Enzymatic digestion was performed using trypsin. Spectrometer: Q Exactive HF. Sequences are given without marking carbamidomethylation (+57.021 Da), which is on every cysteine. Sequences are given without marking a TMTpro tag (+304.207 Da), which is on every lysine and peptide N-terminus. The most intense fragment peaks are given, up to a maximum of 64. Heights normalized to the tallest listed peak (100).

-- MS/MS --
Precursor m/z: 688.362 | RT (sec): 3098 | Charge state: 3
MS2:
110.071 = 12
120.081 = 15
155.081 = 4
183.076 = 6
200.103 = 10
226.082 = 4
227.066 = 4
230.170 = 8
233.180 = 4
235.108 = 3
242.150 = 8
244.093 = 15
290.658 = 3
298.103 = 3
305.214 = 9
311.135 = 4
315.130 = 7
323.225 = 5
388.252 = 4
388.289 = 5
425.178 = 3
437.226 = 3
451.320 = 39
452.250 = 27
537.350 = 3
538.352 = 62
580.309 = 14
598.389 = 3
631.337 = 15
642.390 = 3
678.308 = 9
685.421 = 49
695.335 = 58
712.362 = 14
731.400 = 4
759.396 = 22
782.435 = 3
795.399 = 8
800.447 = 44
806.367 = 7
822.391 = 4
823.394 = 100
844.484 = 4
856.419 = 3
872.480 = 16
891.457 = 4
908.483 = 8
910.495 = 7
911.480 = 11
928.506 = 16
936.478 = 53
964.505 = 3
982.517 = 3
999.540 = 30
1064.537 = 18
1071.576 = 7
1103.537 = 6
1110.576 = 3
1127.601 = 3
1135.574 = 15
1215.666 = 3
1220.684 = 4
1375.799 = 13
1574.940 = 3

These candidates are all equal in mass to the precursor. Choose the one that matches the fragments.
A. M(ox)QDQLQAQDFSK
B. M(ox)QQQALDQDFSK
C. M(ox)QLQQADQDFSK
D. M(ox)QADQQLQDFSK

A

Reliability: near certain
Peak annotations:
- 823.394: b4
- 538.352: y2
- 695.335: b3
- 936.478: b5
- 685.421: y3
- 800.447: y4
- 451.320: y1
- 999.540: y6
- 452.250: b1
- 759.396: b4-CH4SO
- 1064.537: b6
- 872.480: b5-CH4SO
- 928.506: y5
- 631.337: b3-CH4SO
- 120.081: imm(F)
- 244.093: internal QD
- 1135.574: b7
- 580.309: b2
- 911.480: y5-NH3
- 200.103: internal QA
- 305.214: whole tag
- 678.308: b3-NH3
- 908.483: a5
- 242.150: internal QL
- 795.399: a4
- 315.130: internal AQD
- 806.367: b4-NH3
- 1071.576: b7-CH4SO
- 910.495: y5-H2O
- 782.435: y4-H2O
- 1110.576: y7-NH3
- 235.108: internal FS
- 1127.601: y7
- 982.517: y6-NH3